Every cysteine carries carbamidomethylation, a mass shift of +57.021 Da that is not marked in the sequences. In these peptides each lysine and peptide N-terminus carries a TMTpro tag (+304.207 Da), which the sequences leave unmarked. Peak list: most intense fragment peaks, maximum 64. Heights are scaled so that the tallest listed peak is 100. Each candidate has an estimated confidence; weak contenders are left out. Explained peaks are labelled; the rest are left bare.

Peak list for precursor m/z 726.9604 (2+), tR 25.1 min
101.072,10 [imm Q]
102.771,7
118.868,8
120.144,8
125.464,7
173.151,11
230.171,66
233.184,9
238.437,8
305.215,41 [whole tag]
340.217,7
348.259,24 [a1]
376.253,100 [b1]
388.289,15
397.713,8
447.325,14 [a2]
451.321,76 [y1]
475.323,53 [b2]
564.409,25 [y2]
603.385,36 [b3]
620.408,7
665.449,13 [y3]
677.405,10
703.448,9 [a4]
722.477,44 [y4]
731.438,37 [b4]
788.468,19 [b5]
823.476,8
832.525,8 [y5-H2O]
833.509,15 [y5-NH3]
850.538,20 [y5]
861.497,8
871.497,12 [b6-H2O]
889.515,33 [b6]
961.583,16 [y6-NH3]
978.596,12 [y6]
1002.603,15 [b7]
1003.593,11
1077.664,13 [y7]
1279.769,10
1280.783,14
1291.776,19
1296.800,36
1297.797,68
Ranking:
1) AVQQGTIK (confidence 99%)
Mods: only the fixed ones | Formula: C52[13C]14H115N13[15N]4O18 | Monoisotopic mass: 1451.8957 Da | Precursor mass error: +7.2 ppm | Backbone bonds with an ion: 7 of 7 | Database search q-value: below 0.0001 | Species: Mus musculus | Precursor neutral mass: 1451.906 Da | Order not fixed by the main ion series: none

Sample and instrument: The specimen is from Mus musculus. Recorded for this sample: material: medial prefrontal cortex. Proteolysis: trypsin. These spectra were measured on Orbitrap Fusion Lumos.